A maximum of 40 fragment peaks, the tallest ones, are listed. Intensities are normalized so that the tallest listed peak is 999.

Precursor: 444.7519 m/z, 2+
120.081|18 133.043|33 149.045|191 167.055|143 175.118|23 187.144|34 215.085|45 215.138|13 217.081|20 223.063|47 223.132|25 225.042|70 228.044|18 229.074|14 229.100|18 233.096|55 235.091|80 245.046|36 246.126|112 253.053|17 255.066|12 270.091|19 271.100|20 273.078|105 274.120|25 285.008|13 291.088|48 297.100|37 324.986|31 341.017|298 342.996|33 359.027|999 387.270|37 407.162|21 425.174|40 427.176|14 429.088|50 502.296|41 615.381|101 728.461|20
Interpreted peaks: 175.118 y1, 387.270 y3, 502.296 y4, 615.381 y5, 728.461 y6, 274.120 b2, 133.043 a1, 246.126 a2
Peptide: C[Carbamidomethyl]LLDLVR
ID confidence: 85%
Modifications: carbamidomethylation on C1
Formula: C38H69N11O11S
Explained intensity: 13%
Protein match: Protein MON2 homolog (MON2, Q7Z3U7)
Residues: 491-497
Observed mass: 887.489 Da
Stretches of unproven order: L5-V6

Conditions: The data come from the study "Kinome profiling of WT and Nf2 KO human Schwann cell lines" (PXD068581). Derived from Homo sapiens. Recorded for this sample: strain: hTERT ipn02.3 2lambda Schwann cell line; material: cultured Schwann cells; genotype: NF2 knockout; clone: NF2 knockout clone 3; medium: DMEM with 10% fetal bovine serum; extract: multiplexed kinase inhibitor bead (MIB) enrichment. Proteins were cut into peptides with trypsin. Instrument and fragmentation method: Q Exactive HF, HCD.